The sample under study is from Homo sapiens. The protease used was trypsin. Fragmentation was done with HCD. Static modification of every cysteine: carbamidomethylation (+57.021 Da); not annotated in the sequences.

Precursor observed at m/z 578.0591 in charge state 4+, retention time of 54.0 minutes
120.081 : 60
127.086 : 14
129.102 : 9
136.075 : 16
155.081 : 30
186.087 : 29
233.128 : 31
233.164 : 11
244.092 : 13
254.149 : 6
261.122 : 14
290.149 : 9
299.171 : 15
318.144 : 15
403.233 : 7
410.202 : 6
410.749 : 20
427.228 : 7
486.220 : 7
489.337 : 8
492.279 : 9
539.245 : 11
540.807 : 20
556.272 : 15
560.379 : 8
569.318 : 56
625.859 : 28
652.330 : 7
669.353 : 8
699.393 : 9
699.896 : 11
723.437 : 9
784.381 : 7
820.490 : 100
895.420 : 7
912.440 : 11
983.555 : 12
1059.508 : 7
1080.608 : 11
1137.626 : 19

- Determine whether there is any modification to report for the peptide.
  None to report.

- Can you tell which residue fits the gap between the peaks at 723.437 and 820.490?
  For a gap of 97.053, the match is proline (P), with residue mass 97.053.

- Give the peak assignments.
  y(4) = 489.337 | y(5) = 560.379 | y(6) = 723.437 | y(7) = 820.490 | y(7)++ = 410.749 | y(8) = 983.555 | y(8)++ = 492.279 | y(9) = 1080.608 | y(9)++ = 540.807 | y(10) = 1137.626 | y(10)++ = 569.318 | y(11)++ = 625.859 | y(12)++ = 699.393 | b(2) = 186.087 | b(3) = 299.171 | b(4) = 427.228 | b(5) = 556.272 | b(6) = 669.353 | b(7) = 784.381 | b(8) = 912.440 | b(9) = 1059.508 | y(1)-H2O = 129.102 | b(4)-NH3 = 410.202 | b(5)-NH3 = 539.245 | b(6)-NH3 = 652.330 | b(8)-NH3 = 895.420 | int GP-CO = 127.086 | int GP = 155.081 | int PY-CO = 233.128 | int DQ = 244.092 | int PY = 261.122 | int GPY = 318.144 | int QELD = 486.220 | imm F = 120.081 | imm Y = 136.075 | y(12)++ M+1 = 699.896

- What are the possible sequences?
  1. ANLQELDQFLGPYPYATLKK - 99%

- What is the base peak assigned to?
  It is y(7) at m/z 820.490: the last 7 residues (PYATLKK), charge 1+.

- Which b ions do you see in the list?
  b2, b3, b4, b5, b6, b7, b8 and b9.

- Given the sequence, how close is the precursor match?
  Calculated m/z: 578.0599; error: -1.3 ppm.

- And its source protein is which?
  Protein AAR2 homolog (AAR2, Q9Y312), residues 113 to 132.